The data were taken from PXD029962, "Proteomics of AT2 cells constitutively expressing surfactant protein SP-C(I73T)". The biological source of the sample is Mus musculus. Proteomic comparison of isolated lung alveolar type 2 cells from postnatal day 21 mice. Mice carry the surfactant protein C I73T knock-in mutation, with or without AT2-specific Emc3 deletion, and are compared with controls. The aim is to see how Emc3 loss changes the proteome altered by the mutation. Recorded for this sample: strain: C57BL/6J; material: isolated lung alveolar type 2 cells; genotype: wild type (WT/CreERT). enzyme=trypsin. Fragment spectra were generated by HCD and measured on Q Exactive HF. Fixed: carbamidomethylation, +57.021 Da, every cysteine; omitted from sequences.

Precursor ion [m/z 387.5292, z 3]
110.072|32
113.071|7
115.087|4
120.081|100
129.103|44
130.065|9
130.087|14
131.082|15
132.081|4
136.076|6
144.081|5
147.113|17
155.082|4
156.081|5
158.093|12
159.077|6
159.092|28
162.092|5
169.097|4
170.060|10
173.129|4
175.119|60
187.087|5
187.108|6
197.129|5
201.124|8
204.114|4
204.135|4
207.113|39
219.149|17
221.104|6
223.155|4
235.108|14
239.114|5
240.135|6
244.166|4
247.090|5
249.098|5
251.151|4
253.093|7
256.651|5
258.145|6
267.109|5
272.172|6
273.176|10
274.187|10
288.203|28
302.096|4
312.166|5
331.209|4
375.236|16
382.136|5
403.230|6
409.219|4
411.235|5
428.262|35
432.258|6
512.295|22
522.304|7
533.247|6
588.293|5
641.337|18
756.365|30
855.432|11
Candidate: ASFVDEHTVR
Conf.: almost certain, 99%
Mods: none
Chemical formula: C50H77N15O17
Monoisotopic mass: 1159.5622 Da
Intensity explained: 54%
Protein's organism: Mus musculus
Order not shown by the fragments: A1-S2
Labelled peaks:
110.07  imm. H
120.08  imm. F
131.08  a2
158.09  y1-NH3
159.08  b2
173.13  int(TV-CO)
175.12  y1
201.12  int(TV)
207.11  int(SF-CO)
221.10  int(HT-H2O)
235.11  int(SF)
239.11  int(HT)
249.10  int(EH-H2O)
256.65  y4++
267.11  int(EH)
274.19  y2
312.17  y5-H2O++
375.24  y3
382.14  int(DEH)
512.30  y4
641.34  y5
756.37  y6
855.43  y7